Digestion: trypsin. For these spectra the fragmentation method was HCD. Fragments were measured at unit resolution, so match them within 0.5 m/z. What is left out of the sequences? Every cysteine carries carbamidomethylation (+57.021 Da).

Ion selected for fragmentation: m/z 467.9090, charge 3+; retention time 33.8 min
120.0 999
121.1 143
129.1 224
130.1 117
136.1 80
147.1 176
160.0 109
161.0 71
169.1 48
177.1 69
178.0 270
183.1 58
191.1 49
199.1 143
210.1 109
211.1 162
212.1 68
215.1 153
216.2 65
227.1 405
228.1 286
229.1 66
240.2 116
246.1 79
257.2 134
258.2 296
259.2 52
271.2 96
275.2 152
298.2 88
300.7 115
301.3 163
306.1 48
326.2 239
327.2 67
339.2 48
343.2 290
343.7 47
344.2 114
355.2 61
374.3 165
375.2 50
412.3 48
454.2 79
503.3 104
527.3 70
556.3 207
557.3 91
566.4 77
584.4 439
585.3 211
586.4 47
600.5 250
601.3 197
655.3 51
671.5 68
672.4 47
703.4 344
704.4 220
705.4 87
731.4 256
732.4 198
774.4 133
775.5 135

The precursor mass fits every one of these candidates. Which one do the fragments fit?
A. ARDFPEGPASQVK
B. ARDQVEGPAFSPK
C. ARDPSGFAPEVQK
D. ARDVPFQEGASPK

ARDPSGFAPEVQK, option C.

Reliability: 99%
Assigned peaks: imm(F) at 120.0, b6 at 584.4, y2-NH3 at 258.2, b3 at 343.2, b7 at 731.4, y5 at 600.5, b3-NH3 at 326.2, y1-H2O at 129.1, b6 isotope at 585.3, y1 at 147.1, y3 at 374.3, b2-NH3 at 211.1, y2 at 275.2, y2-H2O at 257.2, y5²⁺ at 300.7, y4 at 503.3, b6-H2O at 566.4, b5 at 527.3, y6 at 671.5, y3 isotope at 375.2, a4 at 412.3